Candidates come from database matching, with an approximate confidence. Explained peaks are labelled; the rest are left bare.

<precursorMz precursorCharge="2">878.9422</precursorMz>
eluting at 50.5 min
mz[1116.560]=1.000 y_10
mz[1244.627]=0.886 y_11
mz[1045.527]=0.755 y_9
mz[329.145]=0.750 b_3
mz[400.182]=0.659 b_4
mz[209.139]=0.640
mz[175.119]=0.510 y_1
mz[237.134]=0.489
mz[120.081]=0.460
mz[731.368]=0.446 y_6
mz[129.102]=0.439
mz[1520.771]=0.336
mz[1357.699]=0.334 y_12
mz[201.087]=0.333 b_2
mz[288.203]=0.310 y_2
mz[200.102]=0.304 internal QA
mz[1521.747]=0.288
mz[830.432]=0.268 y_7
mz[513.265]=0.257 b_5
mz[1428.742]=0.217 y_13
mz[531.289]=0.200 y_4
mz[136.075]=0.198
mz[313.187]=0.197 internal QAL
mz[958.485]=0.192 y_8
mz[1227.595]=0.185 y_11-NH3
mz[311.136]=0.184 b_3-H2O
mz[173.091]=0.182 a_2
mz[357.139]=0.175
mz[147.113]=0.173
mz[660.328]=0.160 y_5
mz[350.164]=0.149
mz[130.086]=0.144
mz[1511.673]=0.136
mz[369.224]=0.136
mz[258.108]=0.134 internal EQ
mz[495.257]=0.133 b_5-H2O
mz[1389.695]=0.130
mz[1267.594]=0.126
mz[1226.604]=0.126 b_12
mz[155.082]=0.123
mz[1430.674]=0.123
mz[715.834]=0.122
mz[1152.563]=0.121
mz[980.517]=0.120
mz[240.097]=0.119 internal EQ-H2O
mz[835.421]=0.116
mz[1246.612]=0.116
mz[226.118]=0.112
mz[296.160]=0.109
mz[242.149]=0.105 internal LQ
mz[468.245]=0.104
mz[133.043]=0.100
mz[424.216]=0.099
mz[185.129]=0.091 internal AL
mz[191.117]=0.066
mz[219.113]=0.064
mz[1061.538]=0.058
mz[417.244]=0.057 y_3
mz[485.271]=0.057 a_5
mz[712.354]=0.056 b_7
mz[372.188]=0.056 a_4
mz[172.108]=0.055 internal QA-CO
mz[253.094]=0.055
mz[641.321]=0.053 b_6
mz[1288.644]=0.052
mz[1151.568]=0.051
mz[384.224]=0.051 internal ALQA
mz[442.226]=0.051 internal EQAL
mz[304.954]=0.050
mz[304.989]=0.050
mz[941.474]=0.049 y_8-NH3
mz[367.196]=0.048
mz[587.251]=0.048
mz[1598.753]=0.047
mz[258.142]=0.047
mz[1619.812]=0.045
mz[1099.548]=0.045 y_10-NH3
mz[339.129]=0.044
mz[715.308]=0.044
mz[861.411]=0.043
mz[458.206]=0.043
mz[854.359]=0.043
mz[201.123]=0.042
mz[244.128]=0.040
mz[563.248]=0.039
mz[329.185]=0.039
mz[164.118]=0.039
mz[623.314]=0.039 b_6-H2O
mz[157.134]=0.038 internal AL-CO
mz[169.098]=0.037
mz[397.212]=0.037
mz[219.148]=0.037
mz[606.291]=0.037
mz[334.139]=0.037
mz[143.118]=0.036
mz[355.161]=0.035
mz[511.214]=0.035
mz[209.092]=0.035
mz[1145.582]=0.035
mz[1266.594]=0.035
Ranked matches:
#1 AEQALQASQVAENELR - 0.99
Chemical formula: C72H121N23O28 | Monoisotopic mass: 1755.8751 Da | Precursor mass error: -3.0 ppm | Matched intensity: 58% | Backbone bonds with an ion: 14 of 15 | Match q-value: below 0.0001 | Protein: LEK1 (Cenpf, Q155P7) | Observed mass: 1755.870 Da

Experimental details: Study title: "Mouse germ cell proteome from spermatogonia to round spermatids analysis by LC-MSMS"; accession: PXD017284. The material is from Mus musculus. Experimental condition: material: male germ cells; time: round spermatids; fraction: fraction 1. Digestion enzyme: trypsin. Fragmentation: HCD; instrument: Q Exactive HF.